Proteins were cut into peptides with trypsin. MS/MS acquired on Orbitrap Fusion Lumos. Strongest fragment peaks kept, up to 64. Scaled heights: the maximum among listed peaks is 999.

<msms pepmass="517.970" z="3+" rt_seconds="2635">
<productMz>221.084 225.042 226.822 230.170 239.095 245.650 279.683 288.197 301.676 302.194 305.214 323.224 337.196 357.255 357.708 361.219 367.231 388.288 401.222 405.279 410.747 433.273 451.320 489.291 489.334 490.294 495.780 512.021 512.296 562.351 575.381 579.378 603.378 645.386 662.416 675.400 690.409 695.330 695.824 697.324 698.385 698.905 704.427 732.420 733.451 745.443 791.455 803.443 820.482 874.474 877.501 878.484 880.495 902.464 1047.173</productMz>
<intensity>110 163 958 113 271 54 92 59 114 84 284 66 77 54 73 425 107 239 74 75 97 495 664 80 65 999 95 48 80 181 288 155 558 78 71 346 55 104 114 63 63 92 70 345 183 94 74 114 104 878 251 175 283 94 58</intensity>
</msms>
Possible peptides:
1. (tmtpro)-QGIESAT(-h2o)QK(tmtpro) (high)
Elemental formula: C55[13C]14H116N14[15N]4O21
Calculated monoisotopic mass: 1550.8914 Da
Share of listed intensity explained: 44%
Bond coverage: 8 of 8
Observed mass: 1550.888 Da
Order not shown by the fragments: none
Peaks accounted for: 451.320 = y1 +K(tmtpro) | 579.378 = y2 +Q | 662.416 = y3 +T(-h2o) | 733.451 = y4 +A | 367.231 = y4²⁺ | 820.482 = y5 +S | 410.747 = y5²⁺ | 433.273 = b1 +(tmtpro)-Q | 490.294 = b2 +G | 603.378 = b3 +I | 732.420 = b4 +E | 562.351 = y2-NH3 | 645.386 = y3-NH3 | 405.279 = a1 | 575.381 = a3 | 704.427 = a4 | 512.296 = parent-NH3³⁺ | 305.214 = cleaved tag